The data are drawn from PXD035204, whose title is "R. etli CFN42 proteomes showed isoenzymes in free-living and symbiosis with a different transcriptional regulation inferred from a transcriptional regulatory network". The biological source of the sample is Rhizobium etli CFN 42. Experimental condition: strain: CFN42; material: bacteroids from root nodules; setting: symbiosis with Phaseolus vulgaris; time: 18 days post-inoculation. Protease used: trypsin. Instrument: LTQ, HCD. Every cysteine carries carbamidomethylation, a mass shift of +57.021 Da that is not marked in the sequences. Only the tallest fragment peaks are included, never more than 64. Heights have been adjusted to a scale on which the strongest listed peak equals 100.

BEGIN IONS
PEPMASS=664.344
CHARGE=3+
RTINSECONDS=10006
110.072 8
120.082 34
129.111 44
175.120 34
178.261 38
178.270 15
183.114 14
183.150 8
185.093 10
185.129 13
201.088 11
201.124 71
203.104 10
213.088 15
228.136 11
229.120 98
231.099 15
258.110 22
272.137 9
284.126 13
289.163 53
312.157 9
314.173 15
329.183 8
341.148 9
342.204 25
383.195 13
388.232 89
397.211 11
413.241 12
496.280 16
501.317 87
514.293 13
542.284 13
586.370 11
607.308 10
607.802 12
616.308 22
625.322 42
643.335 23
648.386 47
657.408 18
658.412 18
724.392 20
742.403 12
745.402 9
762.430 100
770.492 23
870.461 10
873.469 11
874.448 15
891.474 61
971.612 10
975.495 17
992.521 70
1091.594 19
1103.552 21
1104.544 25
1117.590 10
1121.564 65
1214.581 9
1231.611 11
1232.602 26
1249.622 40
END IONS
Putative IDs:
  VELAETVQETENFLVNR: 0.99
Mods: none
Elemental formula: C86H139N23O31
Calculated mass: 1990.0007 Da
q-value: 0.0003
Protein match: 4-hydroxy-3-methylbut-2-enyl diphosphate reductase (ispH, B3PSB9)
Location: 300-316
Species: Rhizobium etli
Measured neutral mass: 1990.010 Da
Order not shown by the fragments: V1-E2
Fragment assignments:
- 762.430: y6
- 229.120: b2
- 388.232: y3
- 501.317: y4
- 201.124: a2
- 992.521: y8
- 1121.564: y9
- 891.474: y7
- 289.163: y2
- 648.386: y5
- 625.322: y10^2
- 1249.622: y10
- 120.082: Imm-F
- 175.120: y1
- 1232.602: y10-NH3
- 1104.544: y9-NH3
- 342.204: b3
- 643.335: b6
- 258.110: QE internal
- 616.308: y10-H2O^2
- 1103.552: y9-H2O
- 724.392: b7-H2O
- 975.495: y8-NH3
- 874.448: y7-NH3
- 314.173: ELA internal
- 231.099: ET internal
- 213.088: ET-H2O internal
- 542.284: b5
- 185.129: LA internal
- 514.293: a5
- 742.403: b7
- 413.241: b4
- 873.469: y7-H2O
- 1231.611: y10-H2O
- 201.088: AE internal
- 228.136: VQ internal
- 870.461: b8
- 203.104: ET-CO internal
- 745.402: y6-NH3
- 272.137: y2-NH3
- 329.183: TVQ internal